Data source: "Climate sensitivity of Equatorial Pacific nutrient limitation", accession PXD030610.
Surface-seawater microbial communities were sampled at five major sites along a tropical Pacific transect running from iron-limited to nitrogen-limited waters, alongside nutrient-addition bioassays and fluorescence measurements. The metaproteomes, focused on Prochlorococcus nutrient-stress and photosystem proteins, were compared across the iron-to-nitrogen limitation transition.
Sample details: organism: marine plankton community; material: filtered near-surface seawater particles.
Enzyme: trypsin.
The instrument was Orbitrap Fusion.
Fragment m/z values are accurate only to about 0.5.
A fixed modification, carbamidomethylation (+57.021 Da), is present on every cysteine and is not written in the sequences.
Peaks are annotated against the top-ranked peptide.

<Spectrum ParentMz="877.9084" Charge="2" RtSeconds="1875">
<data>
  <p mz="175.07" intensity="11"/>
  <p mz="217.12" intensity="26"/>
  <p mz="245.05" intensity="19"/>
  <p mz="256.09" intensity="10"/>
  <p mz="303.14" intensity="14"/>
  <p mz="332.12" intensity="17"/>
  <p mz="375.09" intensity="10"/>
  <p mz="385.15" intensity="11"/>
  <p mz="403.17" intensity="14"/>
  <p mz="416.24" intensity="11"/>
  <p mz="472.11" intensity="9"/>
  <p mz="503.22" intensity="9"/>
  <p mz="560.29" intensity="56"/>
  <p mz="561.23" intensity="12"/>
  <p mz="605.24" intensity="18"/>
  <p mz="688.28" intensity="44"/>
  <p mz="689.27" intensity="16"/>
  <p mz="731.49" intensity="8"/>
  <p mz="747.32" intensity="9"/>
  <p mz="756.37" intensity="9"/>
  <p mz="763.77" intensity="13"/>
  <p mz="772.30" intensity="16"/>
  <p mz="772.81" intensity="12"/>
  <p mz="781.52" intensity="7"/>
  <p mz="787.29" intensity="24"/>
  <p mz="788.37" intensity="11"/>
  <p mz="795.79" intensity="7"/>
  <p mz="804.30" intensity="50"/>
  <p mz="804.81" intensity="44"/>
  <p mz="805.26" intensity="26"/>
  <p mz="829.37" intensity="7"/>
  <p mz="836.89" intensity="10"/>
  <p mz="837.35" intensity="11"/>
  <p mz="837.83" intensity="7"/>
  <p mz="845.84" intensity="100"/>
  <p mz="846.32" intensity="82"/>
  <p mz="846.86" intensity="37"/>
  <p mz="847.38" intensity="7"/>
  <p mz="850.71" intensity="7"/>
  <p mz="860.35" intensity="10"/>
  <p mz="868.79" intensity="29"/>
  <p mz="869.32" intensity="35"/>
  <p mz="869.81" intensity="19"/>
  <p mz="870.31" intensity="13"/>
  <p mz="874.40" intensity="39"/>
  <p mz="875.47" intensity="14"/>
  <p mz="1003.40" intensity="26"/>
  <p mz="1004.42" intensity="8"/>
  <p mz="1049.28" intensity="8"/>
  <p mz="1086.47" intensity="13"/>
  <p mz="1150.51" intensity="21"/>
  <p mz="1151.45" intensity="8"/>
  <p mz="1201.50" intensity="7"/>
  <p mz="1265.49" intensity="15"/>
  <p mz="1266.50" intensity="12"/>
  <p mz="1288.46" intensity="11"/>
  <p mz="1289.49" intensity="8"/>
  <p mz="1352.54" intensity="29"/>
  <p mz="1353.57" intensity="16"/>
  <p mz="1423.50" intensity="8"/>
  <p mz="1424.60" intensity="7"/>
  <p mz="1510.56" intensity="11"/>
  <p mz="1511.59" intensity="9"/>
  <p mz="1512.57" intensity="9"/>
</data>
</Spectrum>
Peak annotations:
175.07: y1
303.14: y2
416.24: y3
503.22: y4
560.29: y5
688.28: y6
787.29: y7
874.40: y8
1003.40: y9
1150.51: y10
1265.49: y11
1352.54: y12
1423.50: y13
1510.56: y14
804.30: y15^2
245.05: b2
332.12: b3
403.17: b4
605.24: b6
385.15: b4-18
472.11: b5-18
1049.28: b10-18
217.12: a2
375.09: a4
869.32: parent-18^2
561.23: y5+i
689.27: y6+i
788.37: y7+i
875.47: y8+i
1004.42: y9+i
1151.45: y10+i
1266.50: y11+i
1353.57: y12+i
1511.59: y14+i
Peptide: FPSASDM(+15.99)ESVQGSIQR
Posterior probability: 0.99
Not ruled out: nothing close
Elemental formula: C72H115N21O28S; Calculated mass: 1753.7941 Da; Precursor mass error: +4.6 ppm; Share of listed intensity explained: 54%; Cleavages seen: 15 of 15; Order taken from the database: none